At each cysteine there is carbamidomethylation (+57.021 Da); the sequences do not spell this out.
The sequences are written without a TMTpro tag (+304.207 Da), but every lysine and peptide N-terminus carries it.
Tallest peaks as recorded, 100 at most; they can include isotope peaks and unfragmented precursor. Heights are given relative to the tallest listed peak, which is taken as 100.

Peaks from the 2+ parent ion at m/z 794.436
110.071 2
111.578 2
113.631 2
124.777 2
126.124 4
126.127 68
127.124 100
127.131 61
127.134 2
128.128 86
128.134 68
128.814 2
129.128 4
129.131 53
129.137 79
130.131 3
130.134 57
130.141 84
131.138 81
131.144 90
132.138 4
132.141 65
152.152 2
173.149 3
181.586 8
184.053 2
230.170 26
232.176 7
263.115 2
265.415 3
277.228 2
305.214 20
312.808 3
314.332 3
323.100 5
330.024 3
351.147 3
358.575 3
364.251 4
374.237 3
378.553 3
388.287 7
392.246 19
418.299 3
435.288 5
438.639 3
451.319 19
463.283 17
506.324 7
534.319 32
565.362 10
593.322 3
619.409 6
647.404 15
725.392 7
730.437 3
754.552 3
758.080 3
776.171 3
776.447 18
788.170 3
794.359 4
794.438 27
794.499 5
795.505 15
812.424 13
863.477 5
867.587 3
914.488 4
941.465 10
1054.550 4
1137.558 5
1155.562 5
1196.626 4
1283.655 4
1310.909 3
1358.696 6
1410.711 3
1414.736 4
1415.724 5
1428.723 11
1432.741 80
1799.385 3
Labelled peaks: reporter at 126.124, reporter at 126.127, reporter at 127.124, reporter at 127.131, reporter at 127.134, reporter at 128.128, reporter at 128.134, reporter at 129.128, reporter at 129.131, reporter at 129.137, reporter at 130.131, reporter at 130.134, reporter at 130.141, reporter at 131.138, reporter at 131.144, reporter at 132.138, reporter at 132.141, whole tag at 305.214, a(1) at 364.251, b(1) at 392.246, a(2) at 435.288, y(1) at 451.319, b(2) at 463.283, a(3) at 506.324, b(3) at 534.319, y(2) at 565.362, a(4) at 619.409, b(4) at 647.404, y(3) at 725.392, b(5) at 776.447, precursor++ at 794.438, y(4) at 812.424, b(6) at 863.477, y(5) at 941.465, y(6) at 1054.550, b(8) at 1137.558, y(8) at 1196.626
Best candidate: SAAIESCNK
How sure: 0.99
Other candidates: n/a
Modified residues: only the fixed ones
Elemental formula: C54[13C]14H116N14[15N]4O22S
Theoretical neutral mass: 1586.8583 Da
Matched intensity: 81%
Cleavages seen: 8 of 8
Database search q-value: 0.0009
Species: Mus musculus
Measured neutral mass: 1586.857 Da
Specificity: one end was not made by the enzyme
Residues the ladder does not order: none

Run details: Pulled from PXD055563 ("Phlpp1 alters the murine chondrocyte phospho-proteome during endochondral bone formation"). Sampled organism(s): Mus musculus. Recorded for this sample: material: chondrocytes; extract: total protein (unenriched); fraction: 02. The digesting enzyme was trypsin. Spectrometer: Orbitrap Fusion Lumos.